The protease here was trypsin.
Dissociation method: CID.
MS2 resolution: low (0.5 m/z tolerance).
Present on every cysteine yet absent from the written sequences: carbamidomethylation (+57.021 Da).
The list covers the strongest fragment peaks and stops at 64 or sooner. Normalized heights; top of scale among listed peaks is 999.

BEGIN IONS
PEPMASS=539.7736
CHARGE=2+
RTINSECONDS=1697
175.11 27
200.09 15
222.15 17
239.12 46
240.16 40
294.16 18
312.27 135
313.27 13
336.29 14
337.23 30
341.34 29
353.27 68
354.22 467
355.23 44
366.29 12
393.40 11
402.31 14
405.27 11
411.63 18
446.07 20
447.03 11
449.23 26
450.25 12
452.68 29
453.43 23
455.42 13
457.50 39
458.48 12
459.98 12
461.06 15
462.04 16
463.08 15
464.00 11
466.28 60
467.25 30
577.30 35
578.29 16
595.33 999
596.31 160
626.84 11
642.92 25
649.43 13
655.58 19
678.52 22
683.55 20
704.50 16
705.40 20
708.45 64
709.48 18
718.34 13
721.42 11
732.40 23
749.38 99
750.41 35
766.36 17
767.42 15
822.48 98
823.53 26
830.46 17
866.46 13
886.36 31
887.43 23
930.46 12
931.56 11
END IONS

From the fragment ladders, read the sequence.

From precursor m/z 539.7736 and charge 2+, the neutral mass comes to 1077.533 Da.

y series, read from the C-terminus, starting from water plus a proton (19.018):
y1 175.11: +156.09 = R
y2 312.27: +137.16 = H
y? 595.33: +283.06 = tentatively P + W, order unknown
y? 708.45: +113.12 = L/I
y? 822.48: +114.03 = N
Delta mass, final y ion to intact peptide (MH+): 256.06 = perhaps K/Q + K/Q

So far the sequence reads {256.06}NL{283.06}HR, with masses in place of the unread parts. Leu and Ile weigh the same, so both are written L.

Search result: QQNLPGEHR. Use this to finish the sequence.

256.06 = QQ (calculated 256.117)
283.06 = PGE (calculated 283.117)
Calculated mass 1077.532 Da; observed 1077.533 Da.

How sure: near certain
Assigned peaks: 175.11 = y1, 239.12 = b2-H2O, 312.27 = y2, 353.27 = b3-H2O, 354.22 = b3-NH3, 355.23 = b3-NH3 isotope, 466.28 = b4-H2O, 577.30 = y5-H2O, 595.33 = y5, 596.31 = y5 isotope, 708.45 = y6, 709.48 = y6 isotope, 749.38 = b7-H2O, 822.48 = y7, 823.53 = y7 isotope, 886.36 = b8-H2O